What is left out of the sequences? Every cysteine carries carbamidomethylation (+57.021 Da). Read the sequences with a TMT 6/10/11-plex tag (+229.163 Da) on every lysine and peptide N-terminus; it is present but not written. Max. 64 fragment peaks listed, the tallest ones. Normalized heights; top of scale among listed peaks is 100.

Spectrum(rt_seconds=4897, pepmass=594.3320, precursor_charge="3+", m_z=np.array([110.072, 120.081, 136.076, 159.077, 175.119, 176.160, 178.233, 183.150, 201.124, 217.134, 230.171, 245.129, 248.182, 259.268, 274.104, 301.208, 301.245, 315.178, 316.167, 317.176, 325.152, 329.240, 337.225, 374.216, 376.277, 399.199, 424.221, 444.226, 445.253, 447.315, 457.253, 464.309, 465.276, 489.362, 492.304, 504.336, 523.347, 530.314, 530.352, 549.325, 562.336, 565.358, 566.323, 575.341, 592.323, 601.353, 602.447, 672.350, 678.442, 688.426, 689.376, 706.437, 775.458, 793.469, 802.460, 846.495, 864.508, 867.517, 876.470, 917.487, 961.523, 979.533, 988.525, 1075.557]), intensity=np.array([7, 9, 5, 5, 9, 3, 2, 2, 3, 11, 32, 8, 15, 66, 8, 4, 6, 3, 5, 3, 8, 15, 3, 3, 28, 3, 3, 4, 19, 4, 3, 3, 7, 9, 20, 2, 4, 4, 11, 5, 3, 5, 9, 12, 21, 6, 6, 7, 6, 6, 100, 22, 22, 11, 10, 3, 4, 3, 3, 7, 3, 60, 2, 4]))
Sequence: VYTISADLPFAQAR (prob. 99%)
Modified residues: only the fixed ones
Elemental formula: C79[13C]4H130N19[15N]O23
Precursor mass error: +1.1 ppm
Matched intensity: 67%
Bonds covered: 11 of 13
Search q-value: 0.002
Source protein: Thiol peroxidase (tpx, P80864)
Organism: Bacillus subtilis
Order taken from the database: T3-I4, Q12-A13
Explained peaks: 120.081 (imm(F)), 136.076 (imm(Y)), 159.077 (internal SA), 175.119 (y1), 201.124 (internal IS), 217.134 (internal PF-CO), 230.171 (tag ion), 245.129 (internal PF), 274.104 (internal SAD), 301.245 (a1), 316.167 (internal PFA), 329.240 (b1), 374.216 (y3), 444.226 (internal PFAQ), 445.253 (y4), 464.309 (a2), 492.304 (b2), 565.358 (a3), 575.341 (b3-H2O), 592.323 (y5), 672.350 (y6-NH3), 678.442 (a4), 688.426 (b4-H2O), 689.376 (y6), 706.437 (b4), 775.458 (b5-H2O), 793.469 (b5), 802.460 (y7), 846.495 (b6-H2O), 864.508 (b6), 917.487 (y8), 961.523 (b7-H2O), 979.533 (b7), 988.525 (y9), 1075.557 (y10)

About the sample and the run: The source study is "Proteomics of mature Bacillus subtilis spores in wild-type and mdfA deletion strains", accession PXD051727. The sample was prepared from Bacillus subtilis PY79. Sample conditions: strain: PY79; material: mature spores; extract: high pH reversed-phase peptide fraction; fraction: 6. enzyme=trypsin. Data were collected on Orbitrap Fusion.